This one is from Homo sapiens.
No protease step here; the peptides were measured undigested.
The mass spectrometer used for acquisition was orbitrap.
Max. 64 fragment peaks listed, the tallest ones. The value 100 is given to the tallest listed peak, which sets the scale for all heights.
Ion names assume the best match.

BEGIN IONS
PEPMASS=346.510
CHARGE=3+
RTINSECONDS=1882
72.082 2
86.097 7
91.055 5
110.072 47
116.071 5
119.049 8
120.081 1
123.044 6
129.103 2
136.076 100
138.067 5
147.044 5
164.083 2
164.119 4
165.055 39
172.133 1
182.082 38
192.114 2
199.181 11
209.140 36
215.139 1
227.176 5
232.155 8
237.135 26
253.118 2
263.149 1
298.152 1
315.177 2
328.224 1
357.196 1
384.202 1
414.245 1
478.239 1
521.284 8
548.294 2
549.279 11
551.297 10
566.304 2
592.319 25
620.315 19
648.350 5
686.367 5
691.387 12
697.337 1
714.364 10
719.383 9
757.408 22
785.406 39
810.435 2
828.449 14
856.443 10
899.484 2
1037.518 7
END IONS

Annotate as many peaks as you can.
imm Y 136.076, imm H 110.072, b7 785.406, y1 182.082, a2 209.140, b2 237.135, a7 757.408, a8 828.449, b8 856.443, b6 714.364, precursor 1037.518, internal TGR 315.177, imm V 72.082, y2 253.118, internal VTGR 414.245, internal TGRY 478.239, b7-H2O(2+) 384.202, b6-NH3 697.337

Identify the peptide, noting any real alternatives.
- HVTGRYAAY | confident

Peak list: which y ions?
y1 and y2.

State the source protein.
Deoxyribose-phosphate aldolase (DERA, Q9Y315), residues 304 to 312.